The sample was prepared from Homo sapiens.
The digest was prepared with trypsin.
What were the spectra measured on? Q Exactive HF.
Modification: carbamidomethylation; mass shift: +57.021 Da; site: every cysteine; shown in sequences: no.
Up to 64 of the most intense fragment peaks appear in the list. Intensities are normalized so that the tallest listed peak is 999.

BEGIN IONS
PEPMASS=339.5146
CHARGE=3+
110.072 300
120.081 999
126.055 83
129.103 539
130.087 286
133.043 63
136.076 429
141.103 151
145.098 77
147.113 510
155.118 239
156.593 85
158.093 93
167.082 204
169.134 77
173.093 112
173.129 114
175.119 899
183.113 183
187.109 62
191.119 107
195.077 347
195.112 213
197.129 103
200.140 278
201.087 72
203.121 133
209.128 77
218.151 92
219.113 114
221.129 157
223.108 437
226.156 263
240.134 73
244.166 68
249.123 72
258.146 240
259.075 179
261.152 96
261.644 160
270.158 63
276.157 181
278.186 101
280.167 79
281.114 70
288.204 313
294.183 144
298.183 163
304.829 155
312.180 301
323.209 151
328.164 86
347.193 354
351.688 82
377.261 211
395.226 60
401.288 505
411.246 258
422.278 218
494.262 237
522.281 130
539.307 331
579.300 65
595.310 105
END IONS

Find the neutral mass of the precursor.
Mass (neutral) 1015.522 Da, computed as (m/z − 1.00728) × 3.

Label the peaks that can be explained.
m/z 175.12: y1 +R
m/z 312.18: y2 +H
m/z 156.59: y2²⁺
m/z 411.25: y3 +V
m/z 539.31: y4 +Q
m/z 270.16: y4²⁺
m/z 351.69: y5²⁺ +Y
m/z 158.09: y1-NH3
m/z 522.28: y4-NH3
m/z 261.64: y4-NH3²⁺
m/z 200.14: a2
m/z 110.07: imm. H
m/z 136.08: imm. Y

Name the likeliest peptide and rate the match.
NLSYQVHR
Certainty: 99%

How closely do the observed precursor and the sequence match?
The expected m/z is 339.5139, making the error +2.0 ppm.

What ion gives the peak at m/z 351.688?
The annotation at m/z 351.688 is y5²⁺, which stands for the last 5 residues (YQVHR), charge 2+.